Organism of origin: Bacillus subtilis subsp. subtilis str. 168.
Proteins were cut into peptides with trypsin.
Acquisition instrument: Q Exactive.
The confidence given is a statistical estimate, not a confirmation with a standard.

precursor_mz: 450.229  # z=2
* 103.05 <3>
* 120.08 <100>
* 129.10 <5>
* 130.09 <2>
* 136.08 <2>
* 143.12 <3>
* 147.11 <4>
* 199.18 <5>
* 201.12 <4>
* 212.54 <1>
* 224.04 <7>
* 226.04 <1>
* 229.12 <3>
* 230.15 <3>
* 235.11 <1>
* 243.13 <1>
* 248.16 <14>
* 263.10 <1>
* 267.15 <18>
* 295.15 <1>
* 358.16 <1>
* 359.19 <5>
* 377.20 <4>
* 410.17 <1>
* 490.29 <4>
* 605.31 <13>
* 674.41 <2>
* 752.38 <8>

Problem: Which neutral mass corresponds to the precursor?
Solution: Neutral mass: 898.443 Da; formula: (m/z − 1.00728) × 2.

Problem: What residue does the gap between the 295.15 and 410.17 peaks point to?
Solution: Taking the difference yields 115.02, in agreement with aspartate (D), residue mass 115.03.

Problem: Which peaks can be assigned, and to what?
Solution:
y1: 147.11
y2: 248.16
y3: 377.20
y4: 490.29
y5: 605.31
y6: 752.38
b2: 295.15
b3: 410.17
y1-H2O: 129.10
y1-NH3: 130.09
y2-H2O: 230.15
y3-H2O: 359.19
a2: 267.15
internal DI-CO: 201.12
internal DI: 229.12
internal FD-CO: 235.11
internal IE: 243.13
internal FD: 263.10
internal DIE: 358.16
imm(F): 120.08

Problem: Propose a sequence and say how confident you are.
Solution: FFDIETK (99%)

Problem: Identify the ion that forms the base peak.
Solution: At m/z 120.08 the ion is imm(F), which denotes the immonium ion of phenylalanine.